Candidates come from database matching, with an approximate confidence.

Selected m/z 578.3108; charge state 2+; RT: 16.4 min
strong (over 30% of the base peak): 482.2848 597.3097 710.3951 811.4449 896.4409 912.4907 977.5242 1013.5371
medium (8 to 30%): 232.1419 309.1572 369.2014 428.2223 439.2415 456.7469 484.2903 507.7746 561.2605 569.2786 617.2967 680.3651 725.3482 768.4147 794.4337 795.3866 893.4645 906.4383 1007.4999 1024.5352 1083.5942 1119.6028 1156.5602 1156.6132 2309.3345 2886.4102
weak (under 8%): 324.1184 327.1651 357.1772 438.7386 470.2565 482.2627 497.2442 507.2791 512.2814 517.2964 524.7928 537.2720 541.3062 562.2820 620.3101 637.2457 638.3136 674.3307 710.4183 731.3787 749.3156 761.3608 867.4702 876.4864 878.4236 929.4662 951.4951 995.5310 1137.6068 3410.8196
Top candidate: AATTTIDIHGR [99%]
Modified residues: none
Elemental formula: C48H82N16O17
Monoisotopic mass: 1154.6044 Da
Share of listed intensity explained: 48%
Bonds covered: 8 of 10
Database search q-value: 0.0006
Measured neutral mass: 1154.607 Da
Labelled peaks:
- 232.1419: y2
- 369.2014: y3
- 482.2848: y4
- 597.3097: y5
- 710.3951: y6
- 811.4449: y7
- 912.4907: y8
- 456.7469: y8(2+)
- 1013.5371: y9
- 507.2791: y9(2+)
- 674.3307: b7
- 995.5310: y9-18
- 327.1651: b4-18
- 428.2223: b5-18
- 541.3062: b6-18

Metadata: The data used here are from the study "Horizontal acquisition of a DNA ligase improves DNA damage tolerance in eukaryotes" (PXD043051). This sample is of Adineta vaga origin. Experimental condition: material: whole animal soluble protein extract. The protein sample was treated with trypsin for digestion. Instrument for these spectra: timsTOF Pro.